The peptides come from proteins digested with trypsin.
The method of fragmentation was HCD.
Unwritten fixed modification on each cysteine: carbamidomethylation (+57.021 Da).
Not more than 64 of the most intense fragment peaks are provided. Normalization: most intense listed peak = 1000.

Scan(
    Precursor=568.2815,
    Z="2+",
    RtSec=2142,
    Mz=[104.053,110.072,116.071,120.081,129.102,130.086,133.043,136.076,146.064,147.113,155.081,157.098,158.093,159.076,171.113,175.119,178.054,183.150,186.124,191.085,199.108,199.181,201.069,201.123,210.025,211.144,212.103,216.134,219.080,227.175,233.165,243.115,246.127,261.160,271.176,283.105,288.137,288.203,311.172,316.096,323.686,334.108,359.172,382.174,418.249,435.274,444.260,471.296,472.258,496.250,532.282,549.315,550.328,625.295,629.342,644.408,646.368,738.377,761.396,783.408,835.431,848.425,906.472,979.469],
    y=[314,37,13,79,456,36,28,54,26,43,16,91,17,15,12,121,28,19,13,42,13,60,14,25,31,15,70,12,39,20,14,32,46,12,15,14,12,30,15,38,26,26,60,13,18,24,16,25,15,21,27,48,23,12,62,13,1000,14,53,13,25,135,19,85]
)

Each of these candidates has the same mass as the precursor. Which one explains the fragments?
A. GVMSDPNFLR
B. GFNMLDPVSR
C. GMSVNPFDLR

It is A, GVMSDPNFLR.

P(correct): 99%
Assignments: y(5) (646.368); a(2) (129.102); imm. M (104.053); y(7) (848.425); y(1) (175.119); b(2) (157.098); y(8) (979.469); imm. F (120.081); int(PN) (212.103); y(5)-17 (629.342); int(PNF) (359.172); y(6) (761.396); y(4) (549.315); int(MS-28) (191.085); int(MS) (219.080); int(MSD-18) (316.096); y(2) (288.203); y(4)-17 (532.282); y(5)^2 (323.686); int(MSD) (334.108); y(3) (435.274); y(3)-17 (418.249); y(1)-17 (158.093); y(2)-17 (271.176); int(PNFL) (472.258); int(MS-18) (201.069); int(FL-28) (233.165); int(FL) (261.160); b(3) (288.137)